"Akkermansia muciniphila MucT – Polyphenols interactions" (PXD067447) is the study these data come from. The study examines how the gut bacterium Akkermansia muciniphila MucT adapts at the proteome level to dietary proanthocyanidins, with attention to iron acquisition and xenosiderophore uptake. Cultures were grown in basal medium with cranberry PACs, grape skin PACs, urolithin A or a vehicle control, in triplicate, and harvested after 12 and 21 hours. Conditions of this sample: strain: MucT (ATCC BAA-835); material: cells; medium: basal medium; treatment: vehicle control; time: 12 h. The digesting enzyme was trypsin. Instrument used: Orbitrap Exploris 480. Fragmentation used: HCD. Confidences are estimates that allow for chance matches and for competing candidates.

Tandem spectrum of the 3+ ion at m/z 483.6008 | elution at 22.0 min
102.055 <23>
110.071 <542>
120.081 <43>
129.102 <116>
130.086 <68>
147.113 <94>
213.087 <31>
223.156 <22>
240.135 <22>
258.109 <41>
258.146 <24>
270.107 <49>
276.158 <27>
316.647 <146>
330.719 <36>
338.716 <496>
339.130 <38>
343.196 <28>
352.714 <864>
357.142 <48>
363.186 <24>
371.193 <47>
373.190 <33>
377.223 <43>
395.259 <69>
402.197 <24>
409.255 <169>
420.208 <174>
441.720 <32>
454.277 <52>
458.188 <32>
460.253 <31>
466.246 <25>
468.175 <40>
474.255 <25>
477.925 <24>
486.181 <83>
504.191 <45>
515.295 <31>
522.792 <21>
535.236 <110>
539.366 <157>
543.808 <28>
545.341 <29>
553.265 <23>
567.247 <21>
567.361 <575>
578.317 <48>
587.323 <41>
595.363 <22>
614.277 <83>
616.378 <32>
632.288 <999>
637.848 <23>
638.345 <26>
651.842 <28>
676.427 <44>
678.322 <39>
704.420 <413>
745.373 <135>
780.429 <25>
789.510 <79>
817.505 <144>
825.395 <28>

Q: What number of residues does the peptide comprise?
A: Its length is 13 residues.

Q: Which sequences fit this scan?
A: PRLSIHLPDGSEK (99%)

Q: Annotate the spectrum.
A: 147.113 is y1 +K; 276.158 is y2 +E; 363.186 is y3 +S; 420.208 is y4 +G; 535.236 is y5 +D; 632.288 is y6 +P; 316.647 is y6^2; 745.373 is y7 +L; 373.190 is y7^2; 441.720 is y8^2 +H; 454.277 is b4; 567.361 is b5 +I; 704.420 is b6 +H; 352.714 is b6^2; 817.505 is b7 +L; 409.255 is b7^2; 515.295 is b9^2 +PD; 543.808 is b10^2 +G; 587.323 is b11^2 +S; 651.842 is b12^2 +E; 129.102 is y1-H2O; 130.086 is y1-NH3; 258.146 is y2-H2O; 402.197 is y4-H2O; 614.277 is y6-H2O; 578.317 is b11-H2O^2; 539.366 is a5; 676.427 is a6; 789.510 is a7; 477.925 is parent-NH3^3; 213.087 is internal-PD; 270.107 is internal-PDG; 357.142 is internal-PDGS; 486.181 is internal-PDGSE; 102.055 is imm. E; 110.071 is imm. H

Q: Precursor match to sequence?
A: The m/z calculates to 483.6001, so the error is +1.5 ppm.

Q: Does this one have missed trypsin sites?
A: Yes, 1; the enzyme did not cut after R2.

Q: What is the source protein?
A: FHA domain containing protein (Amuc_0726, B2UQ28), residues 2 to 14.